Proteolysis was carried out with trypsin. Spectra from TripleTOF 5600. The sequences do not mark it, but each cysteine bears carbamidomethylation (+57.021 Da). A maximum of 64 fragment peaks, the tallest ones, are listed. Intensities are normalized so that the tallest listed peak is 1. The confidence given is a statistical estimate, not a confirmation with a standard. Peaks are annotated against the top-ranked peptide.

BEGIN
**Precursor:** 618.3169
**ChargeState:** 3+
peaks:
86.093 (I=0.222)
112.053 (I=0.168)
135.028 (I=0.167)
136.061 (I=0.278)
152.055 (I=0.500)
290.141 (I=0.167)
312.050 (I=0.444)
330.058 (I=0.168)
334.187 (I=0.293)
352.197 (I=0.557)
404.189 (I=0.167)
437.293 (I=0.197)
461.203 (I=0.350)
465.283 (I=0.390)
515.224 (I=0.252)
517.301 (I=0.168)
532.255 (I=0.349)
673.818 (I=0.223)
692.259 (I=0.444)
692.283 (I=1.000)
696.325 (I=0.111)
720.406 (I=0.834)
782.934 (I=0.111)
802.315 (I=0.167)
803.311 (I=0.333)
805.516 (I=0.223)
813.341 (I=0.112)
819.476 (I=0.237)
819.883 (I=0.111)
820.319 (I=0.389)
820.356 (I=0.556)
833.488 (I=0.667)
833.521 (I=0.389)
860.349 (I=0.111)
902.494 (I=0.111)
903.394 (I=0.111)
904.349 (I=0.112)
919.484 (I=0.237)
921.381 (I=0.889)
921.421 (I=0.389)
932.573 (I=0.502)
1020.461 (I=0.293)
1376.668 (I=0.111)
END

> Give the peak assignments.
290.141 [y2 +DR] | 404.189 [y3 +N] | 532.255 [y4 +Q] | 692.283 [y5 +C] | 921.381 [y7 +TQ] | 461.203 [y7²⁺] | 1020.461 [y8 +V] | 352.197 [b3 +ITH] | 465.283 [b4 +I] | 720.406 [b7 +PTG] | 833.488 [b8 +I] | 932.573 [b9 +V] | 517.301 [b10²⁺ +T] | 515.224 [y4-NH3] | 802.315 [y6-H2O] | 803.311 [y6-NH3] | 904.349 [y7-NH3] | 334.187 [b3-H2O]

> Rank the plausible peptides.
ITHIPTGIVTQCQNDR (near certain)

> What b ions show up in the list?
b3, b4, b7, b8, b9 and b10.